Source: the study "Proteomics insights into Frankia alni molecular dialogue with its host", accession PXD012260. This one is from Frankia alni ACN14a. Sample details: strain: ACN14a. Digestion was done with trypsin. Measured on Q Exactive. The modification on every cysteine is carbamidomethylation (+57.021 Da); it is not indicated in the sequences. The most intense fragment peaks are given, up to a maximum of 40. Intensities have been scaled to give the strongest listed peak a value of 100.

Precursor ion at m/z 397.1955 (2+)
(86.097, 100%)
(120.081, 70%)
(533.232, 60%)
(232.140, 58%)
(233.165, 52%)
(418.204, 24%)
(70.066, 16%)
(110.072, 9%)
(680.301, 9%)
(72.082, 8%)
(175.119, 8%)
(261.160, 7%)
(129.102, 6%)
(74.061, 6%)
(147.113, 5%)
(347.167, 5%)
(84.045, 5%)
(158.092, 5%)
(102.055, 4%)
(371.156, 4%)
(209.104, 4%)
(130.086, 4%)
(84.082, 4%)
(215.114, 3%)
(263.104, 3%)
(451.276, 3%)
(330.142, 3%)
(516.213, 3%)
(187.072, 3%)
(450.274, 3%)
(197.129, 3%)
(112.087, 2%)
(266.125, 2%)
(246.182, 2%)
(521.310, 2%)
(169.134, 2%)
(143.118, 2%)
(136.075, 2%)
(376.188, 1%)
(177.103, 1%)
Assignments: 175.119 (y1 +R), 232.140 (y2 +G), 347.167 (y3 +D), 418.204 (y4 +A), 533.232 (y5 +D), 680.301 (y6 +F), 261.160 (b2 +LF), 376.188 (b3 +D), 158.092 (y1-NH3), 215.114 (y2-NH3), 330.142 (y3-NH3), 233.165 (a2), 187.072 (internal DA), 263.104 (internal FD), 86.097 (immonium L/I), 112.087 (immonium R-NH3), 120.081 (immonium F)
Sequences that fit:
#1 LFDADGR, probability 0.99
Formula: C34H52N10O12; Calculated mass: 792.3766 Da; Precursor mass error: -0.2 ppm; Bonds covered: 6 of 6; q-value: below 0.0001; From protein: Phosphoketolase (FRAAL3470, Q0RK45); Precursor neutral mass: 792.376 Da; Residues the ladder does not order: none